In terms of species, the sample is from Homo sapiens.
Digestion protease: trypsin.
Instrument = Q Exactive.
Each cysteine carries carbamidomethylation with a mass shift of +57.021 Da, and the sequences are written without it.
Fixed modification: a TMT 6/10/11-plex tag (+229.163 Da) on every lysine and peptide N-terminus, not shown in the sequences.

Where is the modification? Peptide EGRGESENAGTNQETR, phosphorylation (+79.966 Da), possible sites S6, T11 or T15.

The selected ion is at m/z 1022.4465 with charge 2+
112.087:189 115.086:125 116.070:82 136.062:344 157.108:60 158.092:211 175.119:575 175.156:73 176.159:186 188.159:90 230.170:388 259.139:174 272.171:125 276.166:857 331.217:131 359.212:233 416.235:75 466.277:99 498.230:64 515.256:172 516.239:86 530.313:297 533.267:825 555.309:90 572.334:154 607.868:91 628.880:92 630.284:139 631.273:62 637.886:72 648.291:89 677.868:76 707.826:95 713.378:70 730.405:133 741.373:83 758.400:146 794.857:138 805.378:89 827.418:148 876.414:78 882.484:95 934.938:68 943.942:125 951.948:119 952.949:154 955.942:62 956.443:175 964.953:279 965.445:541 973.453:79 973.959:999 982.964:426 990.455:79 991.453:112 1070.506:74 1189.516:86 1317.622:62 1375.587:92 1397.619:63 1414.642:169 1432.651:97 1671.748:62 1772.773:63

Modification at S6 explains y7 at 805.378, y8 at 876.414 and y9 at 990.455; modification at T11 does not. y2 at 276.166, y4 at 533.267 and y7 at 805.378 can be explained by S6 but not by T15. S6 bears the modification, and the peptide is EGRGES(ph)ENAGTNQETR.

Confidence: high
Assigned peaks:
  112.087 imm(R-NH3)
  157.108 y1-H2O
  158.092 y1-NH3
  175.119 y1
  230.170 intact tag
  259.139 y2-NH3
  276.166 y2
  331.217 a1
  359.212 b1
  416.235 b2
  515.256 y4-H2O
  516.239 y4-NH3
  533.267 y4
  555.309 b3-NH3
  572.334 b3
  630.284 y5-NH3
  730.405 a5
  741.373 b5-NH3
  758.400 b5
  805.378 y7
  827.418 b6-H3PO4
  876.414 y8
  973.453 precursor-H3PO4(2+)
  990.455 y9
  1070.506 b8-H3PO4